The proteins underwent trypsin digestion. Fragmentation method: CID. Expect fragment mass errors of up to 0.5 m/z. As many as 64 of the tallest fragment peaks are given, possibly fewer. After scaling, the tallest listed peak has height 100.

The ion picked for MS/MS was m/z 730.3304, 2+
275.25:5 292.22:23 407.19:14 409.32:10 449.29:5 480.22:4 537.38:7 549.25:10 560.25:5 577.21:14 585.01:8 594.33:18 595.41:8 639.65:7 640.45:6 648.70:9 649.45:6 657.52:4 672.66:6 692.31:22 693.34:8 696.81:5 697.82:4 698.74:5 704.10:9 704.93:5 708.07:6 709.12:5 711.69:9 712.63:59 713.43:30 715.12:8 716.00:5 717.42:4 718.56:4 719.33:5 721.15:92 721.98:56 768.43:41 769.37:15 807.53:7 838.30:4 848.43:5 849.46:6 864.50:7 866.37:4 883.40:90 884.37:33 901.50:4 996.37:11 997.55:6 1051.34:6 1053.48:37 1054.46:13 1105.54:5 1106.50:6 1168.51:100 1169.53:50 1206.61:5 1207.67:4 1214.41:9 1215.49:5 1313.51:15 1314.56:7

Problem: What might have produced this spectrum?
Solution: YQDGIDC(+71.04)GGAYVK [0.90]

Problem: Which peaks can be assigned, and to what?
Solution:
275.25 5 ?
292.22 23 b2
407.19 14 b3
409.32 10 y3
449.29 5 ?
480.22 4 y4
537.38 7 y5
549.25 10 a5
560.25 5 b5-17
577.21 14 b5
585.01 8 y11^2+
594.33 18 y6
595.41 8 y6 isotope
639.65 7 ?
640.45 6 ?
648.70 9 y12^2+
649.45 6 ?
657.52 4 ?
672.66 6 ?
692.31 22 b6
693.34 8 b6 isotope
696.81 5 ?
697.82 4 ?
698.74 5 ?
704.10 9 ?
704.93 5 ?
708.07 6 ?
709.12 5 ?
711.69 9 ?
712.63 59 ?
713.43 30 ?
715.12 8 ?
716.00 5 ?
717.42 4 ?
718.56 4 ?
719.33 5 ?
721.15 92 precursor-18^2+
721.98 56 ?
768.43 41 y7
769.37 15 y7 isotope
807.53 7 ?
838.30 4 a7
848.43 5 b7-18
849.46 6 ?
864.50 7 ?
866.37 4 ?
883.40 90 y8
884.37 33 y8 isotope
901.50 4 ?
996.37 11 y9
997.55 6 y9 isotope
1051.34 6 b10
1053.48 37 y10
1054.46 13 y10 isotope
1105.54 5 ?
1106.50 6 ?
1168.51 100 y11
1169.53 50 y11 isotope
1206.61 5 ?
1207.67 4 ?
1214.41 9 b11
1215.49 5 b11 isotope
1313.51 15 b12
1314.56 7 b12 isotope